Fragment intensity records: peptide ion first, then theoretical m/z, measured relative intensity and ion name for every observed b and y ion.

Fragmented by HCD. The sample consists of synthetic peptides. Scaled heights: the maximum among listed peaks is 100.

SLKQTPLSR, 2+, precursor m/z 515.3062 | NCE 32
- 175.119:7.8 y1+
- 201.123:7.4 b2+
- 236.648:0.6 y4++
- 262.151:3.1 y2+
- 329.218:4.0 b3+
- 351.201:0.5 y6++
- 375.235:1.8 y3+
- 415.248:54.1 y7++
- 457.277:12.4 b4+
- 471.790:6.8 y8++
- 472.288:49.0 y4+
- 558.325:5.0 b5+
- 573.336:61.3 y5+
- 655.377:0.7 b6+
- 701.394:100.0 y6+
- 829.489:40.0 y7+

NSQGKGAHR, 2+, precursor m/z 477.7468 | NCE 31
- 175.119:43.5 y1+
- 202.082:14.6 b2+
- 284.669:1.2 y5++
- 312.178:10.6 y2+
- 313.180:5.7 y6++
- 330.141:11.9 b3+
- 377.209:13.2 y7++
- 383.215:9.6 y3+
- 387.162:5.3 b4+
- 390.691:1.0 b8++
- 420.725:54.2 y8++
- 440.236:67.7 y4+
- 568.331:21.3 y5+
- 625.353:100.0 y6+
- 643.316:1.3 b7+
- 753.411:33.8 y7+
- 780.375:6.6 b8+
- 840.443:4.7 y8+

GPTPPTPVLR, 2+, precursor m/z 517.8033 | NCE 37
- 155.081:31.0 b2+
- 175.119:10.2 y1+
- 256.129:11.3 b3+
- 288.203:1.8 y2+
- 293.190:1.5 y5++
- 341.716:19.4 y6++
- 353.182:0.5 b4+
- 387.271:1.2 y3+
- 390.242:86.7 y7++
- 484.324:36.3 y4+
- 585.372:18.5 y5+
- 682.425:100.0 y6+
- 779.477:73.7 y7+
- 880.525:15.7 y8+

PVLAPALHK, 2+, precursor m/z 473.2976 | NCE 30
- 147.113:43.7 y1+
- 197.128:82.5 b2+
- 284.172:23.8 y2+
- 310.213:29.9 b3+
- 381.250:17.1 b4+
- 397.256:5.7 y3+
- 565.346:62.5 y5+
- 636.383:34.4 y6+
- 749.467:100.0 y7+
- 848.535:18.3 y8+

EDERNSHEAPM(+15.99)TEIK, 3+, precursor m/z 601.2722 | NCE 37
- 147.113:67.9 y1+
- 260.197:48.9 y2+
- 367.691:19.7 y6++
- 389.239:9.4 y3+
- 434.681:60.7 b7++
- 490.287:16.5 y4+
- 499.202:75.2 b8++
- 530.221:3.3 b4+
- 534.721:100.0 b9++
- 583.247:21.8 b10++
- 637.323:6.7 y5+
- 644.263:13.2 b5+
- 656.765:20.1 b11++
- 707.289:3.6 b12++
- 731.295:39.4 b6+
- 734.375:38.1 y6+
- 771.810:2.8 b13++
- 805.412:15.1 y7+
- 868.354:34.4 b7+
- 934.455:3.8 y8+
- 997.397:34.3 b8+
- 1068.434:57.1 b9+

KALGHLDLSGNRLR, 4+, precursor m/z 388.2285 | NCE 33
- 175.119:29.8 y1+
- 200.139:1.3 b2+
- 222.656:0.9 y3++
- 254.156:6.6 b5++
- 279.677:0.9 y4++
- 288.203:6.7 y2+
- 310.698:0.4 b6++
- 313.223:0.6 b3+
- 348.537:0.4 y9+++
- 351.704:19.6 y6++
- 368.211:2.6 b7++
- 370.245:4.8 b4+
- 394.223:60.7 y10+++
- 408.246:100.0 y7++
- 413.230:48.0 y11+++
- 424.753:0.3 b8++
- 444.304:0.4 y3+
- 450.925:20.3 y12+++
- 459.265:1.0 b13+++
- 465.759:82.3 y8++
- 474.604:19.7 y13+++
- 507.304:7.6 b5+
- 522.301:71.0 y9++
- 590.831:9.8 y10++
- 615.369:1.1 y5+
- 619.342:47.9 y11++
- 675.884:2.8 y12++
- 702.401:2.2 y6+
- 815.485:2.0 y7+
- 930.512:1.2 y8+
- 1043.596:0.3 y9+

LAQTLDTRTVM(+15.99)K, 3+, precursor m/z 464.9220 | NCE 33
- 147.113:30.2 y1+
- 185.128:62.7 b2+
- 294.148:27.5 y2+
- 313.187:9.4 b3+
- 376.210:100.0 y6++
- 393.217:3.3 y3+
- 414.235:5.0 b4+
- 433.724:23.8 y7++
- 490.266:31.1 y8++
- 540.790:78.5 y9++
- 604.819:51.3 y10++
- 623.827:5.6 b11++
- 640.337:70.5 y11++
- 642.346:2.5 b6+
- 650.365:2.8 y5+
- 743.393:1.3 b7+
- 751.413:18.9 y6+
- 866.440:24.8 y7+
- 979.524:16.0 y8+
- 1080.572:18.5 y9+

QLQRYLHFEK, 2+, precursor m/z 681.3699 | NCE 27
- 147.113:10.7 y1+
- 242.150:3.2 b2+
- 276.155:18.5 y2+
- 370.208:1.2 b3+
- 423.224:40.1 y3+
- 470.262:38.3 b7++
- 526.310:2.6 b4+
- 543.796:27.3 b8++
- 560.283:21.2 y4+
- 560.799:3.9 y8++
- 608.317:81.8 b9++
- 673.367:100.0 y5+
- 689.373:5.5 b5+
- 802.457:30.6 b6+
- 836.430:3.2 y6+
- 939.516:41.1 b7+
- 992.531:3.1 y7+
- 1086.584:20.9 b8+
- 1120.590:7.1 y8+
- 1215.627:6.7 b9+

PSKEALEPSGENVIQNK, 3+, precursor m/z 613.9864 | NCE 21
- 147.113:2.6 y1+
- 157.097:1.2 b3++
- 185.092:3.2 b2+
- 251.653:0.2 y4++
- 261.156:8.0 y2+
- 301.187:0.4 y5++
- 313.187:3.5 b3+
- 313.679:2.5 b6++
- 358.208:2.1 y6++
- 378.200:22.2 b7++
- 389.214:9.9 y3+
- 422.730:1.1 y7++
- 426.727:11.0 b8++
- 442.230:2.4 b4+
- 451.241:2.1 y8++
- 470.243:10.9 b9++
- 494.757:0.3 y9++
- 498.753:4.2 b10++
- 502.298:20.5 y4+
- 513.267:3.0 b5+
- 543.283:100.0 y10++
- 563.275:9.6 b11++
- 601.367:6.4 y5+
- 620.296:8.1 b12++
- 626.351:9.2 b6+
- 664.346:0.5 y12++
- 669.830:9.6 b13++
- 715.410:8.6 y6+
- 726.372:3.3 b14++
- 755.393:31.1 b7+
- 790.402:2.2 b15++
- 828.434:1.1 y15++
- 844.452:2.2 y7+
- 847.423:0.7 b16++
- 871.950:2.2 y16++
- 901.474:5.8 y8+
- 939.478:1.2 b9+
- 988.506:4.1 y9+
- 996.500:0.7 b10+
- 1085.559:9.3 y10+
- 1125.542:0.7 b11+
- 1214.601:0.3 y11+

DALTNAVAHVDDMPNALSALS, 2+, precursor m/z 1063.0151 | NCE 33
- 110.071:8.0 imm. H
- 187.071:12.1 b2+
- 219.134:16.8 y2+
- 300.155:21.9 b3+
- 377.203:6.3 y4+
- 401.203:16.5 b4+
- 586.283:21.1 b6+
- 611.789:14.8 b12++
- 677.309:7.3 b13++
- 685.352:11.8 b7+
- 725.835:8.7 b14++
- 756.389:5.7 b8+
- 772.420:14.4 y8+
- 782.857:19.1 b15++
- 818.375:100.0 b16++
- 893.448:18.2 b9+
- 992.516:26.2 b10+
- 1107.543:13.5 b11+
- 1222.570:46.0 b12+
- 1353.610:94.8 b13+